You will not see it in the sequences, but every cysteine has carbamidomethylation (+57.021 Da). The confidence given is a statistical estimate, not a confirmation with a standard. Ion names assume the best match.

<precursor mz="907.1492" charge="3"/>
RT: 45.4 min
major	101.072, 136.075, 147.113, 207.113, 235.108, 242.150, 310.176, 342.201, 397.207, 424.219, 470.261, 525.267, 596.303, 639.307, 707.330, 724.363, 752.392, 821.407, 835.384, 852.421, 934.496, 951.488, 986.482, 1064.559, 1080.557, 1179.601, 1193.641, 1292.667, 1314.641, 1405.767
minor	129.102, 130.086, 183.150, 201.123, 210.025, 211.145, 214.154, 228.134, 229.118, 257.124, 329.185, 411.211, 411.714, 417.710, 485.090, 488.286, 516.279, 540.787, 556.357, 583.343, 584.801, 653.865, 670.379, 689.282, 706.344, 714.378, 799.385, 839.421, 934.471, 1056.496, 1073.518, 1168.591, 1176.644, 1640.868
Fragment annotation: 101.072 [imm(Q)] | 129.102 [y1-H2O] | 130.086 [y1-NH3] | 136.075 [imm(Y)] | 147.113 [y1] | 183.150 [internal PL-CO] | 201.123 [internal LS] | 207.113 [a2] | 211.145 [internal PL] | 214.154 [internal QL-CO] | 228.134 [internal VQ] | 229.118 [internal LD] | 235.108 [b2] | 242.150 [internal QL] | 257.124 [internal QQ] | 310.176 [y2] | 342.201 [internal LLD] | 397.207 [internal PLAD] | 417.710 [y7-H2O^2+] | 424.219 [y3] | 470.261 [internal QLLD] | 488.286 [a5] | 516.279 [b5] | 525.267 [y4] | 596.303 [y5] | 639.307 [internal PLADNQ] | 706.344 [y6-H2O] | 707.330 [y6-NH3] | 724.363 [y6] | 852.421 [y7] | 934.471 [y8-NH3] | 951.488 [y8] | 1056.496 [b10-NH3] | 1073.518 [b10] | 1168.591 [b11-H2O] | 1179.601 [y10] | 1405.767 [y12]
Leading candidate: AYPLADNQLSIQLLDLVQQATNYK 0.99
Chemical formula: C122H195N31O39; Theoretical neutral mass: 2718.4228 Da; Precursor mass error: +1.1 ppm; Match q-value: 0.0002; Source protein: Ribosomal protein L7Ae/L30e/S12e/Gadd45 family protein (ACA1_223050, L8GS62); Residues: 9-32; Species: Acanthamoeba castellanii; Measured neutral mass: 2718.426 Da; Residues whose order the peaks leave open: A1-Y2, P3-A5, D6-S10, I11-Q12, D15-L16

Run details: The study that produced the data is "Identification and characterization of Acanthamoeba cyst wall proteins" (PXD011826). Sample organism: Acanthamoeba castellanii str. Neff. Experimental condition: strain: Neff; material: purified mature cyst walls. Enzymatic digestion was performed using trypsin.